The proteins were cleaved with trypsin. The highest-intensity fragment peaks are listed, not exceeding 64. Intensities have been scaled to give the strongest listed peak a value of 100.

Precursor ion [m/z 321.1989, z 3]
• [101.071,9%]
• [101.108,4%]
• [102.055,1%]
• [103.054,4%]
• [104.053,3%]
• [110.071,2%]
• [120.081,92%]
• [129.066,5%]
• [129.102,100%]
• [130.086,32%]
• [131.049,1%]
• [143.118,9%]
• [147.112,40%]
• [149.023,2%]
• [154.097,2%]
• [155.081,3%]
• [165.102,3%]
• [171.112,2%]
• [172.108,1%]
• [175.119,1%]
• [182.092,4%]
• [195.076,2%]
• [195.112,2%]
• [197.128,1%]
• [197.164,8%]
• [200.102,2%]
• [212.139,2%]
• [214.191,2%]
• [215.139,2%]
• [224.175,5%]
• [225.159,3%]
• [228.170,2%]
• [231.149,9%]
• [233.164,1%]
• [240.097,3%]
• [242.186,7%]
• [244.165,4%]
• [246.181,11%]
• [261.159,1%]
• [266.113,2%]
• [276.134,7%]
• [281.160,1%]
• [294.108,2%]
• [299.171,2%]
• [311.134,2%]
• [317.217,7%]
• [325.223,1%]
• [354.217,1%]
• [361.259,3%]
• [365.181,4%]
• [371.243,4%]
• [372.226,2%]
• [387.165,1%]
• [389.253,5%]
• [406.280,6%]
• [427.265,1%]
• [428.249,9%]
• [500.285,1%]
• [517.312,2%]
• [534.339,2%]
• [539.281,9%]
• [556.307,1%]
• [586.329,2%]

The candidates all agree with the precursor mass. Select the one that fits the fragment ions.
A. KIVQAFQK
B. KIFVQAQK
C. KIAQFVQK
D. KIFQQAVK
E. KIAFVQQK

Option: D; peptide: KIFQQAVK. Looking at matched b and y ions, we get 2 for A, 3 for B, 3 for C, 6 for D and 2 for E.

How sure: 0.99
Ion assignments: [(129.102, "y1-H2O"), (120.081, "Imm-F"), (147.112, "y1"), (130.086, "y1-NH3"), (246.181, "y2"), (101.071, "Imm-Q"), (143.118, "int. AV-CO"), (428.249, "y4-NH3"), (317.217, "y3"), (276.134, "int. FQ"), (242.186, "b2"), (389.253, "b3"), (224.175, "b2-H2O"), (101.108, "a1"), (371.243, "b3-H2O"), (361.259, "a3"), (225.159, "b2-NH3"), (517.312, "b4"), (372.226, "b3-NH3"), (200.102, "int. QA"), (228.170, "y2-H2O"), (214.191, "a2"), (171.112, "int. AV"), (299.171, "int. QAV"), (556.307, "y5-NH3"), (500.285, "b4-NH3"), (172.108, "int. QA-CO"), (233.164, "int. IF-CO"), (427.265, "y4-H2O"), (261.159, "int. IF")]